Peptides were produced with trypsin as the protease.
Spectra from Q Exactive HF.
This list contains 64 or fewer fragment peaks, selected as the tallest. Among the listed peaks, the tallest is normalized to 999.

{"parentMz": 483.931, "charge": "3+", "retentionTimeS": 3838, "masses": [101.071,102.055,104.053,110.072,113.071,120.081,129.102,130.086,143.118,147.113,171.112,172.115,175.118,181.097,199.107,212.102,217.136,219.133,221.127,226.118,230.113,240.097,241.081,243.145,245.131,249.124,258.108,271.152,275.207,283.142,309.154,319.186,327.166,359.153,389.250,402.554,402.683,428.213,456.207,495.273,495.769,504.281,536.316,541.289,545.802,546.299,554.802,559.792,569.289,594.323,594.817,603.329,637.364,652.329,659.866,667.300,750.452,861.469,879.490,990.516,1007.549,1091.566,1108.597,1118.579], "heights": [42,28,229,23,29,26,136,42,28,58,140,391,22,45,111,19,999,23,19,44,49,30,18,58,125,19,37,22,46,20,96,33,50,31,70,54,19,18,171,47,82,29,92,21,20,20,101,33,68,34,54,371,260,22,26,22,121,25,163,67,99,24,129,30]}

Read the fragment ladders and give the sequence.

The precursor appears at m/z 483.931 with charge 3+; its neutral mass is 1448.771 Da.

Starting from water plus a proton (19.018), the y series reads from the C-terminus:
y1 147.113: +128.095 = K
y2 275.207: +128.094 = K
y3 389.250: +114.043 = N
y4 536.316: +147.066 = F
y5 637.364: +101.048 = T
y6 750.452: +113.088 = L/I
y7 879.490: +129.038 = E
y8 1007.549: +128.059 = Q
y9 1108.597: +101.048 = T
Step from the last y ion to MH+: 341.18 = an open gap

So far the sequence reads <341.18>TQELTFNKK, with masses in place of the unread parts. Each L may be isoleucine.

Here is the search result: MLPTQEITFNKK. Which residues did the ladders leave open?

MLP accounts for the 341.18 gap (calc. 341.177).
Total: 1448.770 Da calculated, 1448.771 Da from the precursor.

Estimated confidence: 99%
Fragment assignments: 101.071 imm Q, 102.055 imm E, 104.053 imm M, 120.081 imm F, 129.102 y1-H2O, 130.086 y1-NH3, 147.113 y1, 171.112 internal PT-CO, 181.097 internal PT-H2O, 199.107 internal PT, 212.102 internal TQ-H2O, 217.136 a2, 221.127 internal TF-CO, 230.113 internal TQ, 240.097 internal QE-H2O, 243.145 internal NK, 245.131 b2, 249.124 internal TF, 258.108 internal QE, 275.207 y2, 309.154 internal PTQ-H2O, 319.186 y5^2+, 327.166 internal PTQ, 359.153 internal TQE, 389.250 y3, 402.554 y10^3+, 456.207 internal PTQE, 495.273 y8-H2O^2+, 495.769 y8-NH3^2+, 504.281 y8^2+, 536.316 y4, 545.802 y9-H2O^2+, 546.299 y9-H2O^2+ M+1, 554.802 y9^2+, 569.289 internal PTQEI, 594.323 y10-H2O^2+, 594.817 y10-NH3^2+, 603.329 y10^2+, 637.364 y5, 659.866 y11^2+, 750.452 y6, 879.490 y7, 990.516 y8-NH3, 1007.549 y8, 1091.566 y9-NH3, 1108.597 y9